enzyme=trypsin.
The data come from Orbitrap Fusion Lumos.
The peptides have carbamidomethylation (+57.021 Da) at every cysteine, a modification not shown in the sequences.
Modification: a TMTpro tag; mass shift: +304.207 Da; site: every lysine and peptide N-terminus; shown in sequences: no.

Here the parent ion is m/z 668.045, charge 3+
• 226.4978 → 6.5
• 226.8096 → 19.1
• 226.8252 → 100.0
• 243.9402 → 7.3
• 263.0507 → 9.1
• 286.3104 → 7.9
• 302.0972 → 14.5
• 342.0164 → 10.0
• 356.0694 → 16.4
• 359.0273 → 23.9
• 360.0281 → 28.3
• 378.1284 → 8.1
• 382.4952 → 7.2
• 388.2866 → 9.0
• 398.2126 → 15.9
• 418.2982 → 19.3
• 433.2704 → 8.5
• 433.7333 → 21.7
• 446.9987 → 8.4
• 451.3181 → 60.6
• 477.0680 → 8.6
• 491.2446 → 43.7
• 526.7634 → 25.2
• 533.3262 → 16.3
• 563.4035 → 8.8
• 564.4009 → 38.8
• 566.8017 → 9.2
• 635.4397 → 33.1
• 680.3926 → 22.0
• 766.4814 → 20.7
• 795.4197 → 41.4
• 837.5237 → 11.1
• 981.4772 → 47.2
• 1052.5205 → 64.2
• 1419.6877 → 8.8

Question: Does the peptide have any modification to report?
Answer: No, none.

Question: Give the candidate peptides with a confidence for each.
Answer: IDFDADALAMALK, 99%

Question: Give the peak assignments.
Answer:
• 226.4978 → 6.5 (unknown)
• 226.8096 → 19.1 (unknown)
• 226.8252 → 100.0 (unknown)
• 243.9402 → 7.3 (unknown)
• 263.0507 → 9.1 (unknown)
• 286.3104 → 7.9 (unknown)
• 302.0972 → 14.5 (internal DAD)
• 342.0164 → 10.0 (unknown)
• 356.0694 → 16.4 (unknown)
• 359.0273 → 23.9 (unknown)
• 360.0281 → 28.3 (unknown)
• 378.1284 → 8.1 (internal DFD)
• 382.4952 → 7.2 (unknown)
• 388.2866 → 9.0 (unknown)
• 398.2126 → 15.9 (unknown)
• 418.2982 → 19.3 (b1)
• 433.2704 → 8.5 (unknown)
• 433.7333 → 21.7 (unknown)
• 446.9987 → 8.4 (unknown)
• 451.3181 → 60.6 (y1)
• 477.0680 → 8.6 (unknown)
• 491.2446 → 43.7 (unknown)
• 526.7634 → 25.2 (unknown)
• 533.3262 → 16.3 (b2)
• 563.4035 → 8.8 (unknown)
• 564.4009 → 38.8 (y2)
• 566.8017 → 9.2 (unknown)
• 635.4397 → 33.1 (y3)
• 680.3926 → 22.0 (b3)
• 766.4814 → 20.7 (y4)
• 795.4197 → 41.4 (b4)
• 837.5237 → 11.1 (y5)
• 981.4772 → 47.2 (b6)
• 1052.5205 → 64.2 (b7)
• 1419.6877 → 8.8 (unknown)

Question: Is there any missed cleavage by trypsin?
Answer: There are none.

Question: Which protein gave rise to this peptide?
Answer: Peptidyl-prolyl cis-trans isomerase (fkpA, Q6MK44), residues 50 to 62.

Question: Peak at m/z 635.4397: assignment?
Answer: The identity of the m/z 635.4397 peak is y3: the last 3 residues (ALK), charge 1+.